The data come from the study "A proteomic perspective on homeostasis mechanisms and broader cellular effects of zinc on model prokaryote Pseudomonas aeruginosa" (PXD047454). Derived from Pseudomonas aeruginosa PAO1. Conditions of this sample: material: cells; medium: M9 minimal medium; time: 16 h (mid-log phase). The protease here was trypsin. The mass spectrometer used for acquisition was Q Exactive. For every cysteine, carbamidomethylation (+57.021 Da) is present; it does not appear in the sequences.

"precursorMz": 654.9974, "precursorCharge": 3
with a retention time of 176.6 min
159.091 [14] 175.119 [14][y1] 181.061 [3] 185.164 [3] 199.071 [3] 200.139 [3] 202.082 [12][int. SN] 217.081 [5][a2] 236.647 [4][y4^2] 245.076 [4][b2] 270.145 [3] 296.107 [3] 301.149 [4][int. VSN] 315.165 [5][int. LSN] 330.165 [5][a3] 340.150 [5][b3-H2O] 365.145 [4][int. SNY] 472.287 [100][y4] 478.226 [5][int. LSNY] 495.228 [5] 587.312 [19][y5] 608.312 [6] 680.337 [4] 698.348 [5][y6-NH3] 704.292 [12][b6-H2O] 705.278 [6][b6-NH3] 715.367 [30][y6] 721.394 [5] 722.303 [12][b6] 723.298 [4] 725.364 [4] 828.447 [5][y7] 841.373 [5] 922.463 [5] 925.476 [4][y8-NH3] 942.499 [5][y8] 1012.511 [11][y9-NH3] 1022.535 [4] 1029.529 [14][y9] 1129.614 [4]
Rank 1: EDLSNYIVSNIQDPLSR, probability 0.99
Modified residues: none
Chemical formula: C84H135N23O31
Error: +0.5 ppm
Bonds covered: 9 of 16
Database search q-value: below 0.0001
Protein match: Multidrug resistance protein MexB (mexB, P52002)
Precursor neutral mass: 1961.970 Da
Residues whose order the peaks leave open: E1-D2, L3-Y6, I7-V8, P14-S16